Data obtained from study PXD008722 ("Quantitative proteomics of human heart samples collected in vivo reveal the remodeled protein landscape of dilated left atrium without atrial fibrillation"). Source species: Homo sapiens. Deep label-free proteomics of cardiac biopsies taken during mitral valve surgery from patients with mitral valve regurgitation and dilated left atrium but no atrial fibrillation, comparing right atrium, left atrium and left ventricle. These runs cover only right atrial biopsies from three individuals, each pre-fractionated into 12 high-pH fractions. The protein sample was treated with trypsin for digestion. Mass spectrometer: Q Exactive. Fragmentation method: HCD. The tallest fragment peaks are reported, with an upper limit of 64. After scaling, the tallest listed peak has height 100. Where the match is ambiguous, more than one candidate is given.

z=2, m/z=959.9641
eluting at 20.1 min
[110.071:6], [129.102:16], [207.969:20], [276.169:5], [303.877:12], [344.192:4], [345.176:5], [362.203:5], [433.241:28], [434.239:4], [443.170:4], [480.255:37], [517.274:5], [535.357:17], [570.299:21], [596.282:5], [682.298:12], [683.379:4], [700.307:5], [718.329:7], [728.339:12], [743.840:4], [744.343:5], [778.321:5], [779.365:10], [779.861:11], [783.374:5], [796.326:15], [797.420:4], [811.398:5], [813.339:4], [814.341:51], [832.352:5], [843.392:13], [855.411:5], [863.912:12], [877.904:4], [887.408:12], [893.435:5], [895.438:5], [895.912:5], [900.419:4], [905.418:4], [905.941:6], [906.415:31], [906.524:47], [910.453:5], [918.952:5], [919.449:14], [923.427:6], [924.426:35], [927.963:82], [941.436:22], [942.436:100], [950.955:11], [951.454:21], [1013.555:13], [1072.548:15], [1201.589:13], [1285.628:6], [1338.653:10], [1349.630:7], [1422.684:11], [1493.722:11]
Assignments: y3 362.20, y4 433.24, y5 570.30, y6 683.38, y7 797.42, y9 1072.55, y10 1201.59, y11 1338.65, y15²⁺ 895.91, b2 276.17, b4 434.24, b6 718.33, b11 1349.63, b12²⁺ 743.84, b13²⁺ 779.37, b14²⁺ 843.39, y1-H2O 129.10, y3-H2O 344.19, y3-NH3 345.18, y15-CH4SO²⁺ 863.91, y15-NH3²⁺ 887.41, b5-CH4SO 517.27, b7-CH4SO 783.37, b11-CH4SO 1285.63, b12-CH4SO 1422.68, b13-CH4SO 1493.72, b15-H2O²⁺ 877.90, prec-CH4SO²⁺ 927.96, prec-H2O²⁺ 950.96, prec-NH3²⁺ 951.45, int SAM[Oxidation]H 443.17, imm(H) 110.07, b12²⁺ iso1 744.34, b13²⁺ iso1 779.86
Call: KFSAM[Oxidation]HEFQNLHAQSK (99%)
Mods: oxidation on M5
From protein: Glycogen [starch] synthase, muscle (GYS1, P13807)
Residues: 286-301
Protein's organism: Homo sapiens